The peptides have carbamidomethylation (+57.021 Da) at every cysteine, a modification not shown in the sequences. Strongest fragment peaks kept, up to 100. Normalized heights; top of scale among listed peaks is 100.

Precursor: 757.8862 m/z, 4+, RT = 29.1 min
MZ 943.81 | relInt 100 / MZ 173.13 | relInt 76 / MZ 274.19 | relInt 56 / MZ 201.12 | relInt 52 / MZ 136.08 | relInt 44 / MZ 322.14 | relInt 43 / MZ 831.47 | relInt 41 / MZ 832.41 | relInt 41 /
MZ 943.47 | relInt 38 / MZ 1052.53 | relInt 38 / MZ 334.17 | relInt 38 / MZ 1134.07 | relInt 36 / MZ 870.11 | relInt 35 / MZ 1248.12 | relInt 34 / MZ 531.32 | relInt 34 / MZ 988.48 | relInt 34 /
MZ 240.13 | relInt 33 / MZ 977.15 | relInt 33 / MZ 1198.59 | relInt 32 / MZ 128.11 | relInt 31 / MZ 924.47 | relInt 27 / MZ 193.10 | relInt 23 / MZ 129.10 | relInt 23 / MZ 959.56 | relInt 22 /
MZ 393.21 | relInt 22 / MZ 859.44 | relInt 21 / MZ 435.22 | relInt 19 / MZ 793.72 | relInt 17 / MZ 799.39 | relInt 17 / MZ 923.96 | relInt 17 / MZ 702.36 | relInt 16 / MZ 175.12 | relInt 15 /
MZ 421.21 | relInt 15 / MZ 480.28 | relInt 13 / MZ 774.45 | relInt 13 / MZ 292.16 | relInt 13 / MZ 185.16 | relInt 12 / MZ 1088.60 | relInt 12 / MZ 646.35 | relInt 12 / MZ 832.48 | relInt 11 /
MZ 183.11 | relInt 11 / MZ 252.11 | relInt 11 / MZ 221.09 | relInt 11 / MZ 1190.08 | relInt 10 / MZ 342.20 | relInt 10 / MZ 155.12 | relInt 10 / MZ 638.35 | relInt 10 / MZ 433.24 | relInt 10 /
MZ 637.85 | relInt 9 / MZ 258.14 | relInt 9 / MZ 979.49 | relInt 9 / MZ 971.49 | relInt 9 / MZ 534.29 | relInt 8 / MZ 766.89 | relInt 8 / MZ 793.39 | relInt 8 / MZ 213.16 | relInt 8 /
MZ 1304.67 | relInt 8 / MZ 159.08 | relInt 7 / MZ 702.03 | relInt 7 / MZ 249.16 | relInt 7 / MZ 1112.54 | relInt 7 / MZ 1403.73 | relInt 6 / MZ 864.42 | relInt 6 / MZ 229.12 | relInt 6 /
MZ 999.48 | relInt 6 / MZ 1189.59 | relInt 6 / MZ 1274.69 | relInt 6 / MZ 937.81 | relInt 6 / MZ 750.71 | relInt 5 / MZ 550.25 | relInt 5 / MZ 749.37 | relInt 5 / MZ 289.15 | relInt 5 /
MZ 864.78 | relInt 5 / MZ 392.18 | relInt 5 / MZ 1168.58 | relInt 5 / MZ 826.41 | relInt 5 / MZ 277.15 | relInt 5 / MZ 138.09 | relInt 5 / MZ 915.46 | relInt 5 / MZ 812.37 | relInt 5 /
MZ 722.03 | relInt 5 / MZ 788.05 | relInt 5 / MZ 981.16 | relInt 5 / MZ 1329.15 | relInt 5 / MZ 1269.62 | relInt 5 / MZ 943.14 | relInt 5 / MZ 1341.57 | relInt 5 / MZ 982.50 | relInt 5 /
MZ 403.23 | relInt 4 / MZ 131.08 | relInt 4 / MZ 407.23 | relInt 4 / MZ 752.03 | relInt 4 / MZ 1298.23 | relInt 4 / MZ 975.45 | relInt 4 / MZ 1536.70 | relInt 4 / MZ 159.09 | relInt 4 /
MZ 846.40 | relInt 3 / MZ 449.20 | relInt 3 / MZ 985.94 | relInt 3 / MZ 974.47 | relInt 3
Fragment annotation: {"y23+++ M+1": 943.81, "a2+": 173.13, "y2+": 274.19, "b2+": 201.12, "imm. Y": 136.08, "int TGY": 322.14, "y7+": 831.47, "y20+++": 832.41, "y23+++": 943.47, "y17++": 1052.53, "int GYI": 334.17, "y18++": 1134.07, "y21+++": 870.11, "y20++": 1248.12, "y4+": 531.32, "y16++": 988.48, "b3-H2O+": 240.13, "y24+++": 977.15, "y19++": 1198.59, "y22+++": 924.47, "int GY-CO": 193.10, "y8+": 959.56, "a4+": 393.21, "y14++": 859.44, "int TGYI": 435.22, "y19+++": 799.39, "y15++": 923.96, "y11++": 702.36, "y1+": 175.12, "b4+": 421.21, "y8++": 480.28, "y6+": 774.45, "int YK": 292.16, "int IV-CO": 185.16, "y9+": 1088.60, "y5+": 646.35, "b2-H2O+": 183.11, "int GY": 221.09, "y19-NH3++": 1190.08, "int IVE": 342.20, "y10++ M+1": 638.35, "int GYIV": 433.24, "y10++": 637.85, "b3+": 258.14, "y16-H2O++": 979.49, "b5+": 534.29, "y12++": 766.89, "int IV": 213.16, "y21++": 1304.67, "int TG": 159.08, "y17+++": 702.03, "int YI-CO": 249.16, "y11+": 1403.73, "int VE": 229.12, "y19-H2O++": 1189.59, "y10+": 1274.69, "int EYKE": 550.25, "int VEY": 392.18, "int YI": 277.15, "y3+": 403.23, "int TG-CO": 131.08, "y7-H2O++": 407.23, "imm. W": 159.09}
Interpretation: VTGYIVEYKEEGKEEWEKGKDKEVR, confident, 99%
Modified residues: none
Calculated mass: 3027.5189 Da
Matched intensity: 84%
Organism: Homo sapiens
Neutral mass: 3027.516 Da

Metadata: Organism(s): Homo sapiens. Sample details: clinical group: histologically normal; time: fetal; material: heart; extract: basic reversed-phase peptide fractionation; method: basic reversed-phase fractionation, LTQ Orbitrap Elite; fraction: 26. Enzymatic digestion was performed using trypsin. Fragmentation = HCD.